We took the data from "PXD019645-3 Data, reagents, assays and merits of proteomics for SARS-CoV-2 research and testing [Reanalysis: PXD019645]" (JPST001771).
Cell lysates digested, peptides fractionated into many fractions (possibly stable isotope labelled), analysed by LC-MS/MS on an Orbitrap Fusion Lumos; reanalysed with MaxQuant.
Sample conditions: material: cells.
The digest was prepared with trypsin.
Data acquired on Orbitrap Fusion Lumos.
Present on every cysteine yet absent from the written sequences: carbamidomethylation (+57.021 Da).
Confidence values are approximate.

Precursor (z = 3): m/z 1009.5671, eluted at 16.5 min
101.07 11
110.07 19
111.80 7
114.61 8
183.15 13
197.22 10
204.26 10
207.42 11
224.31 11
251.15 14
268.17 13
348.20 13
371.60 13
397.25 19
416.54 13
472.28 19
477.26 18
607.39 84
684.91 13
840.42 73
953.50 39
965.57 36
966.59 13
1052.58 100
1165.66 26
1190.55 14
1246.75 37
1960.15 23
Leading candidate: EREPSLQLVLTALDGGTPALSASLPIHIK
Chance of being right: 90%
Alternatives: none
PTMs: none
Molecular formula: C135H228N36O42
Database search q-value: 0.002
Precursor neutral mass: 3025.679 Da
Peak annotations: 1052.58 b9, 607.39 y5, 840.42 b7, 953.50 b8, 1246.75 y12, 965.57 y9, 1165.66 b10, 397.25 y3, 110.07 immonium H, 477.26 b8(2+), 251.15 internal IH, 348.20 internal PIH, 101.07 immonium Q